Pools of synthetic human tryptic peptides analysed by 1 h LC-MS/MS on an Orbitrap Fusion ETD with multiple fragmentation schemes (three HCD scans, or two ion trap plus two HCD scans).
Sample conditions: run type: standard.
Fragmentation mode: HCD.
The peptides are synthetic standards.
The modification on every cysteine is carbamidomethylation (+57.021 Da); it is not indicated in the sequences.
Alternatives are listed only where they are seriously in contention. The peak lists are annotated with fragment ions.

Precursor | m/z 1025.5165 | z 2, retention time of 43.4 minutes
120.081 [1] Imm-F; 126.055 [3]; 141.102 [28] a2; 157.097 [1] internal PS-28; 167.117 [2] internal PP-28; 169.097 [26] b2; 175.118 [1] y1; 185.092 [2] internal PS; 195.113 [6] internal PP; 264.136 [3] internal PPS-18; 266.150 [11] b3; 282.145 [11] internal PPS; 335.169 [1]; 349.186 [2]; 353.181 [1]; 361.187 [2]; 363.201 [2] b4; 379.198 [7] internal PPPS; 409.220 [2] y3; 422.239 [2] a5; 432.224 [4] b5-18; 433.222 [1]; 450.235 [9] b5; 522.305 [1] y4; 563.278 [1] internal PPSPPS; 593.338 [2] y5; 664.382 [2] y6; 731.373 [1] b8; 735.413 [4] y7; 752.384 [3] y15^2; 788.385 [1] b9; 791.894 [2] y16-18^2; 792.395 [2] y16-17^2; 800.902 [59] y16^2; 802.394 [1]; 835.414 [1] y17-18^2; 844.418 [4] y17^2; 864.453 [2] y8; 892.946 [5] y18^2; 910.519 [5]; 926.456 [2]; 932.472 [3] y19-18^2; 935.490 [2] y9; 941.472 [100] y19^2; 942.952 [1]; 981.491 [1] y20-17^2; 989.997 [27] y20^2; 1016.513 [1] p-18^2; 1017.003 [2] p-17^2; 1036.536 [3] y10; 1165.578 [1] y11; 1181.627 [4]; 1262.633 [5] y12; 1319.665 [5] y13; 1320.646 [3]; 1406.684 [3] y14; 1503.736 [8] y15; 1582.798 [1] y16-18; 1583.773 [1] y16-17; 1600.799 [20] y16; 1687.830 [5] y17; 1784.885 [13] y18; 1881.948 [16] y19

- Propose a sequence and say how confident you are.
  1. APPPSPPSGPETAEAAALFSR (very high, 99%)

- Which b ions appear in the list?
  b2, b3, b4, b5, b8 and b9.

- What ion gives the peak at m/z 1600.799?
  You are looking at y16 at m/z 1600.799, which corresponds to the last 16 residues (PPSGPETAEAAALFSR), charge 1+.